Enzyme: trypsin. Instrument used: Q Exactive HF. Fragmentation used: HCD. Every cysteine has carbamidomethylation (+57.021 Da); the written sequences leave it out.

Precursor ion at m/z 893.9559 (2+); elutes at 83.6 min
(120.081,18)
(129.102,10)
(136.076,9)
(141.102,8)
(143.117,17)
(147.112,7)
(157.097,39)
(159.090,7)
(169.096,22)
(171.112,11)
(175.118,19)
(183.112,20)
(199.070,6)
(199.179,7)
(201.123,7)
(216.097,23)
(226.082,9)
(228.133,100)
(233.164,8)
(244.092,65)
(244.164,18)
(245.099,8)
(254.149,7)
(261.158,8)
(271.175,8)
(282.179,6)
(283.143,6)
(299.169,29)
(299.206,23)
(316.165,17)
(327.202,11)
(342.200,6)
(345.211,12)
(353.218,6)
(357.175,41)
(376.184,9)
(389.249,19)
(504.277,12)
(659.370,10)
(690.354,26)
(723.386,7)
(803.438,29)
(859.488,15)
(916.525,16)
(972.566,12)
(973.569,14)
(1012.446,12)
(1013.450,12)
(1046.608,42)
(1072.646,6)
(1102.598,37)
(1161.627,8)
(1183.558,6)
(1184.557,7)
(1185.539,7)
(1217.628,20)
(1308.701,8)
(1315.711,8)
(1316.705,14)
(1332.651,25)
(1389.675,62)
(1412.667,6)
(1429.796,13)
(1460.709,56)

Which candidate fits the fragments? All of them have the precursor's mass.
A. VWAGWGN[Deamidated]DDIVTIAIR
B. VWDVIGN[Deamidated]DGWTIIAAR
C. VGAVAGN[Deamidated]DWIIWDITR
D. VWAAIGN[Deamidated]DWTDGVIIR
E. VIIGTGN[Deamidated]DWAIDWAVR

VGAVAGN[Deamidated]DWIIWDITR, listed as C.

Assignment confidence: very strong, 99%
Fragment matches:
129.102,a2
143.117,AV-28 internal
157.097,b2
159.090,imm. W
171.112,AV internal
175.118,y1
228.133,b3
244.092,AGN[Deamidated] internal
299.169,GAVA internal
299.206,a4
327.202,b4
389.249,y3
504.277,y4
690.354,y5
803.438,y6
916.525,y7
1102.598,y8
1217.628,y9
1332.651,y10
1389.675,y11
1460.709,y12